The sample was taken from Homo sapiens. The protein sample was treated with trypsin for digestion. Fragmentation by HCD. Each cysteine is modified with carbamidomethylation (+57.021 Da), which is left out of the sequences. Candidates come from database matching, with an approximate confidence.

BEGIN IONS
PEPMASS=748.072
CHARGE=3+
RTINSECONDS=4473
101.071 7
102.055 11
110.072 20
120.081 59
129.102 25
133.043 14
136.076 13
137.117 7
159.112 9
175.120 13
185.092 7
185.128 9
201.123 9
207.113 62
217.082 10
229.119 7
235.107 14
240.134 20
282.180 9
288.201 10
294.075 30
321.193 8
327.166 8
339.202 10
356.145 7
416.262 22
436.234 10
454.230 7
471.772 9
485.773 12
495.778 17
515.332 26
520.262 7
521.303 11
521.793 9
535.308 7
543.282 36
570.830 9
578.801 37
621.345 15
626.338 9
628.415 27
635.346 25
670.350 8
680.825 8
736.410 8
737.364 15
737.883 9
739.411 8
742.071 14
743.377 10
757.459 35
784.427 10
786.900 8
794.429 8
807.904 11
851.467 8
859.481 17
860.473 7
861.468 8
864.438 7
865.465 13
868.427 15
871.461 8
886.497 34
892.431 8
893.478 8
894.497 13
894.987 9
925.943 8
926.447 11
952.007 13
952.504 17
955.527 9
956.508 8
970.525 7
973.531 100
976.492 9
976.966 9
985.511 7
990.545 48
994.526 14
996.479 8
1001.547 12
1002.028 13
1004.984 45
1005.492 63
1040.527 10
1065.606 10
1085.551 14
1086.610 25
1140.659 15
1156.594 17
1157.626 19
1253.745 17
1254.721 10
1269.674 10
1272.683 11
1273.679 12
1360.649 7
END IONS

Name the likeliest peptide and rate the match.
KRQLEESVDALSEELVQLR (99%)

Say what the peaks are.
ion	m/z
Imm-Q	101.07
Imm-E	102.06
y1	175.12
y2	288.20
y3	416.26
b7(2+)	436.23
b8(2+)	485.77
y4	515.33
y9-NH3(2+)	535.31
b9(2+)	543.28
b10(2+)	578.80
b11-H2O(2+)	626.34
y5	628.42
b11(2+)	635.35
b12-NH3(2+)	670.35
parent-H2O(3+)	742.07
b13(2+)	743.38
y6	757.46
b6	784.43
y14(2+)	794.43
b14(2+)	807.90
b15(2+)	864.44
b7	871.46
y7	886.50
b8-H2O	952.50
y8-H2O	955.53
y8-NH3	956.51
b8	970.53
y8	973.53
b9	1085.55
y9	1086.61
b10	1156.59
b11	1269.67
y11	1272.68
y11 M+1	1273.68

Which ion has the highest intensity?
m/z 973.531 corresponds to y8, i.e. the last 8 residues (SEELVQLR), charge 1+.

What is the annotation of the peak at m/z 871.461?
The peak at m/z 871.461 is b7: the first 7 residues (KRQLEES), charge 1+.

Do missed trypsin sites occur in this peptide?
The chain stayed uncut after K1 and R2, which makes 2.

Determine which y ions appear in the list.
y1, y2, y3, y4, y5, y6, y7, y8, y9, y11 and y14.